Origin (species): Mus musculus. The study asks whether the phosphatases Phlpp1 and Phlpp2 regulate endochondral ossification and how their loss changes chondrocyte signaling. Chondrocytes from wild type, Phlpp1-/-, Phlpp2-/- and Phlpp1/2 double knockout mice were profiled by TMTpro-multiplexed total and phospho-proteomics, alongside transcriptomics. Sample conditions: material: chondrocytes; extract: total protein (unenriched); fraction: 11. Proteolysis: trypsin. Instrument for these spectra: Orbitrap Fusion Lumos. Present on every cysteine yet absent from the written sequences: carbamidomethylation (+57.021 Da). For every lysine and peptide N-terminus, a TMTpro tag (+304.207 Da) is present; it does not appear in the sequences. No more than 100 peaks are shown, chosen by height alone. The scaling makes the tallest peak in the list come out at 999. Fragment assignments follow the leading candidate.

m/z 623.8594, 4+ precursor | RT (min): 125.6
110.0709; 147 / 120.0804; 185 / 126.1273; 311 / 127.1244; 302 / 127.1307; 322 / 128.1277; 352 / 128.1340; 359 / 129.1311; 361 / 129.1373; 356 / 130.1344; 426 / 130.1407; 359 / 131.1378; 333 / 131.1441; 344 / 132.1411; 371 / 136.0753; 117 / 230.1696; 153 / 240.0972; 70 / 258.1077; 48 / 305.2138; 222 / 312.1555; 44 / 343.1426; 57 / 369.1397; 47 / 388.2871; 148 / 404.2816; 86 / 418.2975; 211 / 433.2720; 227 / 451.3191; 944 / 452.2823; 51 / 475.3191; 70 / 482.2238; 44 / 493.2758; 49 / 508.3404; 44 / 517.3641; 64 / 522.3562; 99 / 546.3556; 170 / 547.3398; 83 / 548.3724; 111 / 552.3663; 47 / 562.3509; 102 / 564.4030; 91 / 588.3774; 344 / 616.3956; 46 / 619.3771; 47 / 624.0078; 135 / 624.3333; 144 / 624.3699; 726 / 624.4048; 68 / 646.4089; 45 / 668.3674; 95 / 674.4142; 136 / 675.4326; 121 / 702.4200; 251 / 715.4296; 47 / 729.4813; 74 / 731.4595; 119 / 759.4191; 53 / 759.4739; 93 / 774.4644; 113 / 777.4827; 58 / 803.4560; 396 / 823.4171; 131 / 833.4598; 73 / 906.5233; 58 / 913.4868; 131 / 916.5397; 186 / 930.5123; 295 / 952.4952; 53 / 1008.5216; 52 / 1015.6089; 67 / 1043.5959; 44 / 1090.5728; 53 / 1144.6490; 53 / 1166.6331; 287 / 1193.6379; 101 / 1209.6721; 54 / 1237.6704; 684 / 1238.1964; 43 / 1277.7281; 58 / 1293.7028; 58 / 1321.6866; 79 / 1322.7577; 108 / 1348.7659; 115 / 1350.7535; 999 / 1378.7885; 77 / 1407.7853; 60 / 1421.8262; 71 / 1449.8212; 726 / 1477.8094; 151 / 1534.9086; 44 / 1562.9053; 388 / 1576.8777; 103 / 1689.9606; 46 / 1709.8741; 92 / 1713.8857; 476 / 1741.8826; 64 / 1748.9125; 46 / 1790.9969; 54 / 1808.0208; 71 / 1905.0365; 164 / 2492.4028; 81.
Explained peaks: y(1) (451.3191); y(2) (588.3774); y(3) (702.4200); y(4) (833.4598); y(5) (930.5123); y(6) (1043.5959); y(10) (1477.8094); y(10)(3+) (493.2758); y(11) (1576.8777); y(12) (1689.9606); b(1) (433.2720); b(2) (546.3556); b(3) (674.4142); b(4) (803.4560); b(5) (916.5397); b(6) (1015.6089); b(7) (1166.6331); b(8) (1237.6704); b(9) (1350.7535); b(10) (1449.8212); b(11) (1562.9053); b(13) (1790.9969); b(14) (1905.0365); y(5)-NH3 (913.4868); a(8) (1209.6721); a(9) (1322.7577); a(10) (1421.8262); a(11) (1534.9086); precursor (2492.4028); QE-H2O internal (240.0972); QE internal (258.1077); PMN internal (343.1426); immonium H (110.0709); whole tag (305.2138); reporter (126.1273); reporter (127.1244); reporter (127.1307); reporter (128.1277); reporter (128.1340); reporter (129.1311); reporter (129.1373); reporter (130.1344); reporter (130.1407); reporter (131.1378); reporter (131.1441); reporter (132.1411)
Putative peptide: QIQELVEAIVLPMNHK and a sodium ion in place of a proton (+21.982 Da), position not fixed by the fragments
Estimated confidence: 90%
Organism: Mus musculus
Precursor neutral mass: 2491.408 Da